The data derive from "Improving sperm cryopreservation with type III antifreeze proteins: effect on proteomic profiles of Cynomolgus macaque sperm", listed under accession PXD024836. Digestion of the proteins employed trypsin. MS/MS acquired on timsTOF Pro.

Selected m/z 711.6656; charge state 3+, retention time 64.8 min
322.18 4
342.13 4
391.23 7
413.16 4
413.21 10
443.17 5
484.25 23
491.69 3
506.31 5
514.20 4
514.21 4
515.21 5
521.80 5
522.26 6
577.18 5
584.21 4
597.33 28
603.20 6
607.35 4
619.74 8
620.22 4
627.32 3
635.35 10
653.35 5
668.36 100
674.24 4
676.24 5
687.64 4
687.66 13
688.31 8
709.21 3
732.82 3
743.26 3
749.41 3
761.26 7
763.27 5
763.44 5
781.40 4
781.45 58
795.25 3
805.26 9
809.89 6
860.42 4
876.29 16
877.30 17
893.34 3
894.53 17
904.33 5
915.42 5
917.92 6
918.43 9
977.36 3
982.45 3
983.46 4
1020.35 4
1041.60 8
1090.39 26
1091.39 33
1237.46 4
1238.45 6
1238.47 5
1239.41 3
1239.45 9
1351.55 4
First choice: VPEGTC(+57.02)SDMDFLIALAHEK 0.90
PTMs: carbamidomethylation on C6
Monoisotopic mass: 2131.9918 Da
Precursor mass error: -7.9 ppm
Backbone bonds with an ion: 8 of 18
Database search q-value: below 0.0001
Order taken from the database: V1-M9, H17-K19
Matched peaks:
322.18 int(LAH)
391.23 y7++
413.21 y3+
484.25 y4+
597.33 y5+
668.36 y6+
763.44 y7-H2O+
781.45 y7+
894.53 y8+
977.36 b9+
1041.60 y9+
1239.45 b11+